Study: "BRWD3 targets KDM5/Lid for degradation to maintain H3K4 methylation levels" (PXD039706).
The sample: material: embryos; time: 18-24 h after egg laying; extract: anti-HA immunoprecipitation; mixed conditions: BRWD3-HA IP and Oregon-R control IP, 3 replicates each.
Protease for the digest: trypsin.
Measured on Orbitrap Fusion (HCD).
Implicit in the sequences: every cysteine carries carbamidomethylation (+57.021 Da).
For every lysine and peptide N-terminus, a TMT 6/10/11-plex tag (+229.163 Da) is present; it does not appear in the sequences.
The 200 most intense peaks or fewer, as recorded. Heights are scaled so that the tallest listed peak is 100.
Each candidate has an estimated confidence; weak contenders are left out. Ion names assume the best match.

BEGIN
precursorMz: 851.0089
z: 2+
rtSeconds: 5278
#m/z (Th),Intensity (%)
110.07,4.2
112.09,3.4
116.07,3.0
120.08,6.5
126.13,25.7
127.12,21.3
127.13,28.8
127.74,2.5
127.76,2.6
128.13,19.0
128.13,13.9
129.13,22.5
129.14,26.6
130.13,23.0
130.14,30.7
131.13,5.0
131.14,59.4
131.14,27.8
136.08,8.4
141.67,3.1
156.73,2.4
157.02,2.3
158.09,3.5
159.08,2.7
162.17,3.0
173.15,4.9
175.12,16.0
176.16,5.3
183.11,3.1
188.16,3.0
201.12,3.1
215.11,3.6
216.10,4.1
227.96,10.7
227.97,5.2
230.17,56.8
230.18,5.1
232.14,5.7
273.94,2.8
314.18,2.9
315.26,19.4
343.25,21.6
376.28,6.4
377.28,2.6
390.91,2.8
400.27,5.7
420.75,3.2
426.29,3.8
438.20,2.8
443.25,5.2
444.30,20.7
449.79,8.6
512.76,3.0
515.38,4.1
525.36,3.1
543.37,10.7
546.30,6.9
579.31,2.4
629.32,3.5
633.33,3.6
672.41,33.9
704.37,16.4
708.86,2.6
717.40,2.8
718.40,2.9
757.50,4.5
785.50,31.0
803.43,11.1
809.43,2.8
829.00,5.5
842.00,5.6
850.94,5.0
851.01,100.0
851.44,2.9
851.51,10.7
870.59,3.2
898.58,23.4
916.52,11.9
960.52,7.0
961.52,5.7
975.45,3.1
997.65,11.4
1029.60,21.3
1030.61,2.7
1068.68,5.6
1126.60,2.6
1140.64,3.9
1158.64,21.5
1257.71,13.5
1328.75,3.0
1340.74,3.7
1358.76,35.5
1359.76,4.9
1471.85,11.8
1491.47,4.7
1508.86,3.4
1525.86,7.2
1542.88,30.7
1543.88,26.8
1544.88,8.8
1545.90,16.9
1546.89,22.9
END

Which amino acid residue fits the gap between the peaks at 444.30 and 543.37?
Observed 99.07, residue mass 99.07, matched to valine (V).

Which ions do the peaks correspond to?
  175.12 y1 +R
  232.14 y2 +G
  546.30 y5 +SQV
  633.33 y6 +S
  704.37 y7 +A
  803.43 y8 +V
  916.52 y9 +L
  1029.60 y10 +L
  1158.64 y11 +E
  1257.71 y12 +V
  1358.76 y13 +T
  343.25 b1 +L
  444.30 b2 +T
  543.37 b3 +V
  672.41 b4 +E
  785.50 b5 +L
  898.58 b6 +L
  997.65 b7 +V
  1068.68 b8 +A
  158.09 y1-NH3
  215.11 y2-NH3
  314.18 y3-NH3
  1140.64 y11-H2O
  1340.74 y13-H2O
  426.29 b2-H2O
  525.36 b3-H2O
  315.26 a1
  515.38 a3
  757.50 a5
  870.59 a6
  842.00 parent-H2O^2
  851.01 parent^2
  159.08 internal AS
  183.11 internal TV-H2O
  201.12 internal TV
  216.10 internal SQ
  443.25 internal TVEL
  112.09 immonium R-NH3
  230.17 whole tag
  126.13 reporter
  127.12 reporter
  127.13 reporter
  128.13 reporter
  128.13 reporter
  129.13 reporter
  129.14 reporter
  130.13 reporter
  130.14 reporter
  131.13 reporter
  131.14 reporter
  131.14 reporter
  851.51 parent^2 13C
  1030.61 y10 13C
  1359.76 y13 13C

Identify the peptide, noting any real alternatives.
1) LTVELLVASSQVGR (99%)